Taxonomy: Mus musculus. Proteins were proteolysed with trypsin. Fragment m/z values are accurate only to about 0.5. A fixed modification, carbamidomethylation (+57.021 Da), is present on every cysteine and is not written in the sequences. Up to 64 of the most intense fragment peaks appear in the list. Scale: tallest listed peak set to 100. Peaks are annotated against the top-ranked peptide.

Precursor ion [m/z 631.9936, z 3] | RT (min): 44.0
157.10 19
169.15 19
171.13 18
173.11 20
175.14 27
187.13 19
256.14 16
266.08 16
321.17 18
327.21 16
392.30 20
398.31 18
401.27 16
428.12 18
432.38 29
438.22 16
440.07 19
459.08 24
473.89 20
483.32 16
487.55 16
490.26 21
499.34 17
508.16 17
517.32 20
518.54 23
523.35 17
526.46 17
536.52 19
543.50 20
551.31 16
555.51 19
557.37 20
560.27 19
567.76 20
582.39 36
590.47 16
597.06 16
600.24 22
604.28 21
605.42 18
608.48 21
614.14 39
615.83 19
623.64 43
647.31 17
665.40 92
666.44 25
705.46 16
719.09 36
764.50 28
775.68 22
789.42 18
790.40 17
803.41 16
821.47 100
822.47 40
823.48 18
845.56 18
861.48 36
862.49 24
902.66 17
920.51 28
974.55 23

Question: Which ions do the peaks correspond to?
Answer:
y3 +SSK	321.17
y4 +A	392.30
y7 +GSE	665.40
y8 +V	764.50
y9 +G	821.47
y10 +V	920.51
y11++ +L	517.32
y15++	719.09
b9	861.48
b10 +L	974.55
y9-H2O	803.41
b2-NH3	169.15
y6 or y19+++	608.48
y7 13C	666.44
y9 13C	822.47
b9 13C	862.49

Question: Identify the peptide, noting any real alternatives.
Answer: ANGQSKGFALVGVGSEASSK
Assignment confidence: 99%